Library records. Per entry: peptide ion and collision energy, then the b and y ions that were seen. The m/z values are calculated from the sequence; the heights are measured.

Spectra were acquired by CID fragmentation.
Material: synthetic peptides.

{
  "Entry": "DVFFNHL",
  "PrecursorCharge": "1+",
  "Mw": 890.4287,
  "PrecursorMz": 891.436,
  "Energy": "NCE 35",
  "mz_array": [760.3413, 677.3406, 776.4090, 530.2722, 383.2037, 269.1608, 623.2824, 362.1711, 509.2395],
  "intensity_array": [999, 347, 332, 132, 126, 88, 62, 36, 30],
  "label": ["b6", "y5", "y6", "y4", "y3", "y2", "b5", "b3", "b4"]
}

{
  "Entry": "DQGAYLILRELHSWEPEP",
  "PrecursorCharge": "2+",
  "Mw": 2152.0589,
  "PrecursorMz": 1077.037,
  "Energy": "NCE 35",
  "mz_array": [1019.5051, 1019.5233, 906.4574, 1409.7535, 1272.6947, 1811.9075, 881.3788, 1682.8649, 342.1660, 841.9361, 1496.7856, 1159.6106, 954.9838, 955.4940, 1392.6907, 1279.6066, 748.8964, 744.3199, 705.3804, 1030.5680, 994.4629, 471.2086, 891.4647, 1505.7747, 761.3828, 1618.8588, 1123.5055, 648.2988, 874.4669, 657.2878, 926.9832, 640.3069, 1781.9221, 535.2147, 636.8510, 696.8489, 1909.9807, 580.3090, 301.1143, 372.1514, 1908.9603],
  "intensity_array": [999, 999, 533, 289, 263, 215, 158, 95, 81, 78, 75, 63, 63, 63, 60, 48, 42, 38, 38, 37, 30, 22, 22, 19, 18, 18, 17, 16, 14, 13, 12, 9, 6, 5, 4, 4, 3, 3, 2, 1, 1],
  "label": ["b17^2+", "y17^2+", "b15^2+", "b12", "b11", "b15", "y7", "b14", "y3", "b14^2+", "b13", "b10", "b16^2+", "y16^2+", "y11", "y10", "b13^2+", "y6", "b12^2+", "b9", "y8", "y4", "y14^2+", "y12", "b7", "y13", "y9", "b6", "b8", "y5", "y15^2+", "y10^2+", "y14", "b5", "b11^2+", "y11^2+", "y16", "b10^2+", "b3", "b4", "b16"]
}

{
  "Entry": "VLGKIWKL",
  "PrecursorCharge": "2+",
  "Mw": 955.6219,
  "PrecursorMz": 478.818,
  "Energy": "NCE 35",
  "mz_array": [744.4767, 429.2840, 372.7420, 413.2709, 213.1598, 559.3602, 697.4396, 857.5607, 446.2762, 511.3603, 825.5345, 260.1969, 398.2762, 687.4552, 270.1812, 344.2312, 199.6417, 280.1837, 256.1837, 132.1019],
  "intensity_array": [999, 472, 247, 236, 235, 137, 128, 96, 96, 80, 74, 70, 44, 33, 21, 11, 2, 1, 1, 1],
  "label": ["y6", "y7^2+", "y6^2+", "b7^2+", "b2", "y4", "b6", "y7", "y3", "b5", "b7", "y2", "b4", "y5", "b3", "y5^2+", "b4^2+", "y4^2+", "b5^2+", "y1"]
}

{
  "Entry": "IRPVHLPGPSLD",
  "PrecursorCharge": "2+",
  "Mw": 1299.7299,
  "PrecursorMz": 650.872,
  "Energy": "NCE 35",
  "mz_array": [716.4566, 585.2878, 584.3535, 603.3726, 698.3719, 1031.5520, 527.8115, 270.1924, 870.5308, 431.2137, 594.3302, 466.3136, 435.7690, 488.2351, 835.4308, 813.5094, 484.2954, 358.7319, 516.2797, 967.5836, 407.2583, 334.1609, 1054.6156, 247.1288, 934.4993, 367.2452, 418.2191, 1187.6531, 1167.6997],
  "intensity_array": [999, 960, 256, 237, 199, 179, 138, 78, 69, 65, 63, 50, 44, 40, 39, 39, 25, 21, 20, 18, 11, 10, 9, 7, 7, 5, 4, 1, 1],
  "label": ["b6", "y6", "b11^2+", "b5", "y7", "y10", "b10^2+", "b2", "b8", "y4", "y11^2+", "b4", "b8^2+", "y5", "y8", "b7", "b9^2+", "b6^2+", "y10^2+", "b9", "b7^2+", "y3", "b10", "y2", "y9", "b3", "y8^2+", "y11", "b11"]
}

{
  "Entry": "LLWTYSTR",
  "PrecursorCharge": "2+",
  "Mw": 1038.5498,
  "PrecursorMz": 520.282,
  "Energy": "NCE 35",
  "mz_array": [813.3890, 407.1981, 627.3097, 227.1754, 363.1987, 526.2620, 413.2547, 677.3657, 514.3024, 276.1666, 764.3978, 926.4730, 463.7402, 175.1190, 865.4454, 314.1585],
  "intensity_array": [999, 423, 273, 256, 126, 112, 108, 49, 40, 40, 24, 20, 20, 12, 11, 1],
  "label": ["y6", "y6^2+", "y5", "b2", "y3", "y4", "b3", "b5", "b4", "y2", "b6", "y7", "y7^2+", "y1", "b7", "y5^2+"]
}